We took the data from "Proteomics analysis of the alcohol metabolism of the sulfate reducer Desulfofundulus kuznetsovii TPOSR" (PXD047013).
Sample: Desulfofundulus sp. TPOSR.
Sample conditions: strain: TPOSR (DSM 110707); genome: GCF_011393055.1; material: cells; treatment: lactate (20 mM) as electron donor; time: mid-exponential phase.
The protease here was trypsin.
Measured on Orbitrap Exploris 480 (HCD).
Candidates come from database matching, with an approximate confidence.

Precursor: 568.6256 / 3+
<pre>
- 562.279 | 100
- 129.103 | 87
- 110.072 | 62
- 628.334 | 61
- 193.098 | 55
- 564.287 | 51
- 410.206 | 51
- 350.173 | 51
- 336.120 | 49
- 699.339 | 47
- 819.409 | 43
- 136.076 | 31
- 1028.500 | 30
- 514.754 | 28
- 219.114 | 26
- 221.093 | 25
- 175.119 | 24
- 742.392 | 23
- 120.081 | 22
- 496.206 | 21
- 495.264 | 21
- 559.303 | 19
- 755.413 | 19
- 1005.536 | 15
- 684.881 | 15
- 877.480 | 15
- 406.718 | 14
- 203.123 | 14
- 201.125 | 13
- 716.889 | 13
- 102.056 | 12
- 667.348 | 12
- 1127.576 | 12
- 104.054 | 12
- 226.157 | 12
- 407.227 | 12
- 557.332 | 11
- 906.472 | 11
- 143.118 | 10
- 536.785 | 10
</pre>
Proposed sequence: GYDIKVSEIHGMAQR
Posterior probability: 99%
Mods: none | Theoretical neutral mass: 1702.8461 Da | Matched intensity: 64% | Bonds covered: 9 of 14 | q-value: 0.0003 | Neutral mass: 1702.855 Da | Specificity: one end was not made by the enzyme | Order not shown by the fragments: G1-Y2, S7-E8, G11-Q14
Identified fragments: y1 = 175.12 | y5 = 562.28 | y6 = 699.34 | y6++ = 350.17 | y7++ = 406.72 | y9 = 1028.50 | y9++ = 514.75 | y10 = 1127.58 | y10++ = 564.29 | y11++ = 628.33 | y12++ = 684.88 | y13++ = 742.39 | y13+++ = 495.26 | b2 = 221.09 | b3 = 336.12 | b9 = 1005.54 | a2 = 193.10 | E immonium = 102.06 | M immonium = 104.05 | H immonium = 110.07 | Y immonium = 136.08